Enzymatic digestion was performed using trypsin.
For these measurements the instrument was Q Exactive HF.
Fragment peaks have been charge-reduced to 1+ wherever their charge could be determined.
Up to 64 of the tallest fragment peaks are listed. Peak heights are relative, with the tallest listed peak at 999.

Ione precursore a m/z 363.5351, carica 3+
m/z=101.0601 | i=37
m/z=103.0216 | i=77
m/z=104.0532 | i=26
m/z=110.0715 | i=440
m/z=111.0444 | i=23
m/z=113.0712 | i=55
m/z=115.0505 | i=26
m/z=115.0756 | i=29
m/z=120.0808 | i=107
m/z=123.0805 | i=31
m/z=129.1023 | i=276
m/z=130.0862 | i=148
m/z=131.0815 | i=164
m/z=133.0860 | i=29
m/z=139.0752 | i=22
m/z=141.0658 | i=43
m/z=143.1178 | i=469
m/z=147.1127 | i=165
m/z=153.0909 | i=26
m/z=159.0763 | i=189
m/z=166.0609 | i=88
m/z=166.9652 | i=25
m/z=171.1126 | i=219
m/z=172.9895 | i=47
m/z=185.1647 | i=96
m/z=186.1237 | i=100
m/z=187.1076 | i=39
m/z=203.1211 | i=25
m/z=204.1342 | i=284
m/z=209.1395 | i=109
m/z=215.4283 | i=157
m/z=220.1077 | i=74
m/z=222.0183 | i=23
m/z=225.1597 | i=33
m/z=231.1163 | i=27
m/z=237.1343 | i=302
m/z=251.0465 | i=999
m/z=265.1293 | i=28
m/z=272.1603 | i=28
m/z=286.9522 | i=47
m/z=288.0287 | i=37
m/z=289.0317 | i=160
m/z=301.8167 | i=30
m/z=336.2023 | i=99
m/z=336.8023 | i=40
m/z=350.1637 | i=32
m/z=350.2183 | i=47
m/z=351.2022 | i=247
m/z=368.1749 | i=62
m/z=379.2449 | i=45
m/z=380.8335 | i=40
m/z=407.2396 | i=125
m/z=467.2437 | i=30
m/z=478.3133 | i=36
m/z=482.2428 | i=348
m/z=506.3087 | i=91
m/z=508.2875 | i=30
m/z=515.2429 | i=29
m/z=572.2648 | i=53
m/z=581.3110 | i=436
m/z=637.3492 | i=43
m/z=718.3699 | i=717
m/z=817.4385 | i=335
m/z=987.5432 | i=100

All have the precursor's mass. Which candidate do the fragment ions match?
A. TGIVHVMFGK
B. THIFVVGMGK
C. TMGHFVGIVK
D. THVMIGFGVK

A fits best. Matching the b and y ions to the spectrum gives 11 for A, 3 for B, 2 for C and 2 for D.

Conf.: 99%
Fragment ions:
imm. M	104.0532
imm. H	110.0715
imm. F	120.0808
y(1)-H2O	129.1023
y(1)-NH3	130.0862
a(2)	131.0815
b(2)-H2O	141.0658
internal GI-CO	143.1178
y(1)	147.1127
b(2)	159.0763
internal GI	171.1126
y(2)-H2O	186.1237
y(2)-NH3	187.1076
internal VM-CO	203.1211
y(2)	204.1342
internal VH-CO	209.1395
internal VM	231.1163
internal VH	237.1343
b(3)	272.1603
internal VHV	336.2023
internal IVH	350.2183
y(3)	351.2022
internal HVM	368.1749
internal GIVH	407.2396
internal VHVM	467.2437
y(4)	482.2428
b(5)	508.2875
internal HVMF	515.2429
y(5)	581.3110
y(6)	718.3699
y(7)	817.4385
y(9)	987.5432